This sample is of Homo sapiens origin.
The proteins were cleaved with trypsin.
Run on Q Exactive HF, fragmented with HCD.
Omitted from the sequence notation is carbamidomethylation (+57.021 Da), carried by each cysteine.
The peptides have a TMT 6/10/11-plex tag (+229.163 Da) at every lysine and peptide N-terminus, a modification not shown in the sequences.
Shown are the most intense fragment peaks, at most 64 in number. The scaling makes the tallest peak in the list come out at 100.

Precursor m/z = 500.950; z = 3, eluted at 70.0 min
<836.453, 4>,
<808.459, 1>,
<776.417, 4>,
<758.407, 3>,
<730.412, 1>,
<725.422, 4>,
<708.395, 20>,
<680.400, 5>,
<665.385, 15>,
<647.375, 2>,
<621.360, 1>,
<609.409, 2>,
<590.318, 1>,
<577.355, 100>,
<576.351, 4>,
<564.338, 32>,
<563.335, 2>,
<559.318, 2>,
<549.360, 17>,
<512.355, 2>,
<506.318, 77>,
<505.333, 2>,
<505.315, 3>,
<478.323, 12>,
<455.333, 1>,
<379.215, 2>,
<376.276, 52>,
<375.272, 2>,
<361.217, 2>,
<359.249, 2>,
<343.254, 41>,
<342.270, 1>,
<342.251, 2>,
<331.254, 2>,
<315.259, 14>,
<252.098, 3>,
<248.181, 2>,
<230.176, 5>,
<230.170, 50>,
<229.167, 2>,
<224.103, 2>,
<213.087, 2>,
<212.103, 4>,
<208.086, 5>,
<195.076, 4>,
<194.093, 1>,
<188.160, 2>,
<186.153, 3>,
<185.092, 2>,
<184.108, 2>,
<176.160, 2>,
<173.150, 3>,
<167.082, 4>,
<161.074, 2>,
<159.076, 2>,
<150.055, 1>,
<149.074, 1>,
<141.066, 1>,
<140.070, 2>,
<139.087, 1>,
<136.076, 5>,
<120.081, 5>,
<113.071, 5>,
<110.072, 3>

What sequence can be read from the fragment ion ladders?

Taking the precursor at m/z 500.950 with its charge of 3+, we get a neutral mass of 1499.828 Da.

The y ions, taken from the C-terminus, build up from water plus a proton (19.018):
y1 376.276: +357.258 = K(+229.16)
y3 564.338: +188.062 = a gap that fits G + M, or S + T (order open)
y4 665.385: +101.047 = T
Final y -> MH+: 835.45 = an open gap

The b series is read from the N-terminus and starts from a proton (1.007):
b1 343.254: +342.247 = L/I with the terminal +229.16
b2 506.318: +163.064 = Y
b3 577.355: +71.037 = A
b4 708.395: +131.040 = M
b5 836.453: +128.058 = Q

What the steps support is LYAMQT[gap 188.062]K; they leave the rest open. L = Leu or Ile.

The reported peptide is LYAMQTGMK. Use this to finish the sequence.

188.062: GM, 188.062 by calculation
Whole peptide: calculated 1499.825 Da, measured 1499.828.

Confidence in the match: 0.99
Peak assignments: 136.076 imm Y, 141.066 internal TG-H2O, 159.076 internal TG, 230.170 cleaved tag, 315.259 a1, 343.254 b1, 359.249 y1-NH3, 376.276 y1, 478.323 a2, 506.318 b2, 549.360 a3, 564.338 y3, 577.355 b3, 647.375 y4-H2O, 665.385 y4, 680.400 a4, 708.395 b4, 776.417 y5-NH3, 808.459 a5, 836.453 b5